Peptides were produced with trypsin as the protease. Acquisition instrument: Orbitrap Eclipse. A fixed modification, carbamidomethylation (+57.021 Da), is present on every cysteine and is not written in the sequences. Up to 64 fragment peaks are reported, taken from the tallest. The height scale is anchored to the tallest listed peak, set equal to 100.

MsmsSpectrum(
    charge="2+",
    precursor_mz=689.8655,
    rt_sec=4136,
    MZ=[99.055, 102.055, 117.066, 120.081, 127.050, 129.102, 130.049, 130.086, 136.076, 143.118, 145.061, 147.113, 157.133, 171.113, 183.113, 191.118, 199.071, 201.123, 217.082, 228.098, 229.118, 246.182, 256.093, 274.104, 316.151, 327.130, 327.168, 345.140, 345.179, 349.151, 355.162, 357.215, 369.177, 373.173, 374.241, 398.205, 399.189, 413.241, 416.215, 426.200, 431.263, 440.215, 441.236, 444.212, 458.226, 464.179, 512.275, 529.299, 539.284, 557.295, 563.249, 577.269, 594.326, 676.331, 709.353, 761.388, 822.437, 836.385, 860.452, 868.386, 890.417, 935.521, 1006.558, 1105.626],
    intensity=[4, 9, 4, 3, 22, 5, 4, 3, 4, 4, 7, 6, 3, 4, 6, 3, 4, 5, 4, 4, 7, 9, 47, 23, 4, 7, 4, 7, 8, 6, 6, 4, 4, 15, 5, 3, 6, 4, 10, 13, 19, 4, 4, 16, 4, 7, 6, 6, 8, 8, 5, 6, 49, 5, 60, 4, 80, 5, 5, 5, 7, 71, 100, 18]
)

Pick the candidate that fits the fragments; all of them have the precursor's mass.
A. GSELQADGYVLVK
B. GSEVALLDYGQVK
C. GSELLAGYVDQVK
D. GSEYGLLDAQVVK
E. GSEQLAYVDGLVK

GSEVALLDYGQVK, option B.

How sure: 99%
Assignments:
immonium E 102.055
a(2) 117.066
b(2)-H2O 127.050
y(1)-H2O 129.102
y(1)-NH3 130.086
immonium Y 136.076
int VA-CO 143.118
b(2) 145.061
y(1) 147.113
int VA 171.113
int SE-H2O 199.071
int EV-CO 201.123
int SE 217.082
int EV 229.118
y(2) 246.182
b(3)-H2O 256.093
b(3) 274.104
int SEV 316.151
a(4) 345.179
int YGQ 349.151
b(4)-H2O 355.162
y(3)-NH3 357.215
b(4) 373.173
y(3) 374.241
int EVAL 413.241
a(5) 416.215
b(5)-H2O 426.200
y(4) 431.263
b(5) 444.212
int DYGQ 464.179
a(6) 529.299
b(6)-H2O 539.284
b(6) 557.295
y(5) 594.326
y(6) 709.353
y(7) 822.437
y(8) 935.521
y(9) 1006.558
y(10) 1105.626